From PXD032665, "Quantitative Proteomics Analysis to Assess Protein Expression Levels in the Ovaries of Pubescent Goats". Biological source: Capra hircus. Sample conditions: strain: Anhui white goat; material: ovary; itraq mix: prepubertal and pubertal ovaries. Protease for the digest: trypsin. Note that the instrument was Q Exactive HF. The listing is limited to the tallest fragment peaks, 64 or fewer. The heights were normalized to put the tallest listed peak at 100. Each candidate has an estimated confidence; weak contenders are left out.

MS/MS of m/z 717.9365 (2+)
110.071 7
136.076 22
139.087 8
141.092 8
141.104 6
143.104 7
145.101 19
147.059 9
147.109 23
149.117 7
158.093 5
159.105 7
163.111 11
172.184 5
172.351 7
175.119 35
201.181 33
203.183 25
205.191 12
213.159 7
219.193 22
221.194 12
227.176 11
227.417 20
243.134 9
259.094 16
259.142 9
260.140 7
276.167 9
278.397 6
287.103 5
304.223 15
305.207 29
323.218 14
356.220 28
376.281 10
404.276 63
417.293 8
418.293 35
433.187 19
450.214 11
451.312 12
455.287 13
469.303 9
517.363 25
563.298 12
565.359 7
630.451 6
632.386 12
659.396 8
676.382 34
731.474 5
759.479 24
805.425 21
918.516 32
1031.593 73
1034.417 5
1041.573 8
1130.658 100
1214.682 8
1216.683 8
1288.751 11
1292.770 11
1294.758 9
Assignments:
| m/z | ion |
|---|---|
| 175.119 | y1 |
| 276.167 | y2 |
| 450.214 | y3 |
| 563.298 | y4 |
| 676.382 | y5 |
| 805.425 | y6 |
| 918.516 | y7 |
| 1031.593 | y8 |
| 517.363 | b2 |
| 630.451 | b3 |
| 158.093 | y1-NH3 |
| 259.142 | y2-NH3 |
| 433.187 | y3-NH3 |
| 356.220 | int. LIE |
| 469.303 | int. LIEI |
Rank 1: [+304.2054]-VLIEILC[+71.0371]TR, 0.90
Theoretical neutral mass: 1433.8583 Da
Intensity explained: 30%
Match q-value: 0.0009
Neutral mass: 1433.858 Da
Order taken from the database: none